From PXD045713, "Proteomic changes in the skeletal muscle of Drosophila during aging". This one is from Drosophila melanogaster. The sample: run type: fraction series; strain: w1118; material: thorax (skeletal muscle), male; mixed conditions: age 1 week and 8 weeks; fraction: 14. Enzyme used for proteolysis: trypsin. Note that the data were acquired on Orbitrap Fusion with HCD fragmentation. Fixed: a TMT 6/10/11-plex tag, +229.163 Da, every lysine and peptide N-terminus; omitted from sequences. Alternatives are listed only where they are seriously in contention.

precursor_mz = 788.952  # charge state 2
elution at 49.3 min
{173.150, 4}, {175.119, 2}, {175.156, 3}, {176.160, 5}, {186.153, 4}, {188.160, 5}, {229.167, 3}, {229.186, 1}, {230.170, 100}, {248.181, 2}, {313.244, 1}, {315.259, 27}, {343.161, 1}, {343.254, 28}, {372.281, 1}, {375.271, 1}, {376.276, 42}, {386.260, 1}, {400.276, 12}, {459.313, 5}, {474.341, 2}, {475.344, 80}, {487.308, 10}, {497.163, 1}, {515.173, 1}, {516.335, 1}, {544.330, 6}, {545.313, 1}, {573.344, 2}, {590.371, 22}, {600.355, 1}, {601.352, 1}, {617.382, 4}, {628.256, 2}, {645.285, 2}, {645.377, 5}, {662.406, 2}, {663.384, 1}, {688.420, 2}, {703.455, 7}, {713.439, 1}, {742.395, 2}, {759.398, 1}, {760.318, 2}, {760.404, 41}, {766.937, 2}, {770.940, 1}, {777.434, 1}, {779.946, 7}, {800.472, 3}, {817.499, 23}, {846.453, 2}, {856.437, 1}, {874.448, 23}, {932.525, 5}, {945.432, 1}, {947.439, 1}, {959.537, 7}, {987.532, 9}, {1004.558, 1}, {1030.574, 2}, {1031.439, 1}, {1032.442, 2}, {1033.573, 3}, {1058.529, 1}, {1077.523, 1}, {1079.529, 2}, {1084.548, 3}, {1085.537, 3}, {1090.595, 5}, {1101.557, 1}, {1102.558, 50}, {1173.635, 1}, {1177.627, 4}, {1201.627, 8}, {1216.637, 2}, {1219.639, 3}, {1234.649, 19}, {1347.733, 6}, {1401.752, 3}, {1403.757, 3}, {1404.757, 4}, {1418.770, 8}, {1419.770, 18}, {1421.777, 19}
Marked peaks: y1 at 376.276, y2 at 475.344, y3 at 590.371, y4 at 703.455, y5 at 817.499, y6 at 932.525, y7 at 1033.573, y8 at 1090.595, y9 at 1177.627, y10 at 1234.649, b1 at 343.254, b2 at 400.276, b3 at 487.308, b4 at 544.330, b5 at 645.377, b6 at 760.404, b7 at 874.448, b8 at 987.532, b9 at 1102.558, b10 at 1201.627, y3-17 at 573.344, y5-17 at 800.472, y10-18 at 1216.637, b6-18 at 742.395, b7-18 at 856.437, b9-18 at 1084.548, b9-17 at 1085.537, a1 at 315.259, a2 at 372.281, a3 at 459.313, a4 at 516.335, a5 at 617.382, a7 at 846.453, a8 at 959.537, a10 at 1173.635, parent-18^2+ at 779.946, int DNI at 343.161, whole tag at 230.170
Assignment: IGSGTDNIDVK (near certain, 99%)
Modified residues: only the fixed ones | Molecular formula: C62[13C]8H119N15[15N]2O23 | Bonds covered: 10 of 10 | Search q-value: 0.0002 | Organism: Drosophila melanogaster | Measured neutral mass: 1575.889 Da | Order taken from the database: none